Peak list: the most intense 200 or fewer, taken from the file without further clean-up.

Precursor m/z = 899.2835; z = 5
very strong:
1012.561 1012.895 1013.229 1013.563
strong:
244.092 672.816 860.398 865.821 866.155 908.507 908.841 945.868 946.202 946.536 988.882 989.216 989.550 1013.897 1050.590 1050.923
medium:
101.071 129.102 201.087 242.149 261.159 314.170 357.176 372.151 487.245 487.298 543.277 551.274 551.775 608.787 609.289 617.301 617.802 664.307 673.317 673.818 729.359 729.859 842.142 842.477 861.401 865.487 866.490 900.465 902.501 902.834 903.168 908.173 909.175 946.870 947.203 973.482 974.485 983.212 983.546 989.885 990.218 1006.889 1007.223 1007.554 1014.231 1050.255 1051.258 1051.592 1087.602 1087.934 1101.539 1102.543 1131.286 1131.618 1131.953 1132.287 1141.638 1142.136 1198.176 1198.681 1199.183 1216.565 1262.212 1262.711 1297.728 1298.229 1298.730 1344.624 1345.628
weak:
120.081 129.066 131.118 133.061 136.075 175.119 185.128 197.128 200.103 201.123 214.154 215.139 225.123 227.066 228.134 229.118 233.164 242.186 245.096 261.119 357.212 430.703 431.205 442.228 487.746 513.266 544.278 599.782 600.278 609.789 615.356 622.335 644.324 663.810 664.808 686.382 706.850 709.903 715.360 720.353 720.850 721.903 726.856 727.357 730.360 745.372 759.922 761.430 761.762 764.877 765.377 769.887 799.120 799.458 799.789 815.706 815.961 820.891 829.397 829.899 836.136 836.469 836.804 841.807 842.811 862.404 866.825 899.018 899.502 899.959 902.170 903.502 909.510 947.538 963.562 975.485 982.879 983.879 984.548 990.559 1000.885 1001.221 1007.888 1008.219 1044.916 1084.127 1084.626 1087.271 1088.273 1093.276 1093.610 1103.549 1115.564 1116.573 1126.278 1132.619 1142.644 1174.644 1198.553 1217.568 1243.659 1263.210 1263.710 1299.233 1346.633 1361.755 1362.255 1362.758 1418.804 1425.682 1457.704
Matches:
1. KLDGETTDLQDQIAELQAQIDELKLQLAKKEEELQGALAR (99%)
Modified residues: none | Error: +2.3 ppm | Intensity explained: 80%
Interpreted peaks: imm. Q at 101.071; int GA at 129.066; y1 at 175.119; int IA at 185.128; int QA at 200.103; int AE at 201.087; int LD-CO at 201.123; int LQ-CO at 214.154; int LD at 229.118; int LQ at 242.149; b2 at 242.186; int QD at 244.092; int QD iso1 at 245.096; int IAE at 314.170; int DLQ at 357.176; b3 at 357.212; int QDQ at 372.151; b8^2 at 430.703; b8^2 iso1 at 431.205; int QIAE at 442.228; b9^2 at 487.245; y5 at 487.298; b9^2 iso1 at 487.746; b5 at 543.277; b5 iso1 at 544.278; b10^2 at 551.274; b10^2 iso1 at 551.775; b11-H2O^2 at 599.782; b11-NH3^2 at 600.278; b11^2 at 608.787; b11^2 iso1 at 609.289; b11^2 iso2 at 609.789; y6 at 615.356; y11^2 at 622.335; b6 at 644.324; b12-H2O^2 at 663.810; b12-NH3^2 at 664.307; b12-NH3^2 iso1 at 664.808; b12^2 at 672.816; b12^2 iso1 at 673.317; b12^2 iso2 at 673.818; y12^2 at 686.382; b13-H2O^2 at 720.353; b13-H2O^2 iso1 at 720.850; y13^2 at 721.903; b13^2 at 729.359; b13^2 iso1 at 729.859; b13^2 iso2 at 730.360; b7 at 745.372; y20^3 at 761.430; y20^3 iso1 at 761.762; b14^2 at 764.877; b14^2 iso1 at 765.377; y21^3 at 799.120; y21^3 iso1 at 799.458; y21^3 iso2 at 799.789; b15-NH3^2 at 820.891; b15^2 at 829.397; b15^2 iso1 at 829.899; y22^3 at 841.807; y22^3 iso1 at 842.142; y22^3 iso2 at 842.477; y22^3 iso3 at 842.811; b8 at 860.398; b8 iso1 at 861.401; b8 iso2 at 862.404; y23^3 at 865.487; y23^3 iso1 at 865.821; y23^3 iso2 at 866.155; y23^3 iso3 at 866.490; y24^3 at 908.173; y24^3 iso1 at 908.507; y24^3 iso2 at 908.841; y24^3 iso3 at 909.175; y25^3 at 945.868; y25^3 iso1 at 946.202; y25^3 iso2 at 946.536; y25^3 iso3 at 946.870; b9 at 973.482; b9 iso1 at 974.485; b9 iso2 at 975.485; y26^3 at 988.882; y26^3 iso1 at 989.216; y26^3 iso2 at 989.550; y26^3 iso3 at 989.885; y27^3 at 1012.561; y27^3 iso1 at 1012.895; y27^3 iso2 at 1013.229; y27^3 iso3 at 1013.563; y28^3 at 1050.255; y28^3 iso1 at 1050.590; y28^3 iso2 at 1050.923; y28^3 iso3 at 1051.258; y19^2 at 1084.127; y19^2 iso1 at 1084.626; b10 at 1101.539; b10 iso1 at 1102.543; b10 iso2 at 1103.549; y10 at 1115.564; y10 iso1 at 1116.573; y30^3 at 1131.286; y30^3 iso1 at 1131.618; y30^3 iso2 at 1131.953; y30^3 iso3 at 1132.287; y20^2 at 1141.638; y20^2 iso1 at 1142.136; y20^2 iso2 at 1142.644; y21^2 at 1198.176; b11-H2O at 1198.553; y21^2 iso1 at 1198.681; y21^2 iso2 at 1199.183; b11 at 1216.565; b11 iso1 at 1217.568; y11 at 1243.659; y22^2 at 1262.212; y22^2 iso1 at 1262.711; y22^2 iso2 at 1263.210; y22^2 iso3 at 1263.710; y23^2 at 1297.728; y23^2 iso1 at 1298.229; y23^2 iso2 at 1298.730; y23^2 iso3 at 1299.233; b12 at 1344.624; b12 iso1 at 1345.628; b12 iso2 at 1346.633; y24^2 at 1361.755; y24^2 iso1 at 1362.255; y24^2 iso2 at 1362.758; b13 at 1457.704

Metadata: The sample originates from Homo sapiens. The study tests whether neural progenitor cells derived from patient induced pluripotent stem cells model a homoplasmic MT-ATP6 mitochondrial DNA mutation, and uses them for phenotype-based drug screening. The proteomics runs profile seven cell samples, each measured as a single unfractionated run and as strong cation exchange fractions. The proteins were cleaved with trypsin. The fragments were produced by HCD.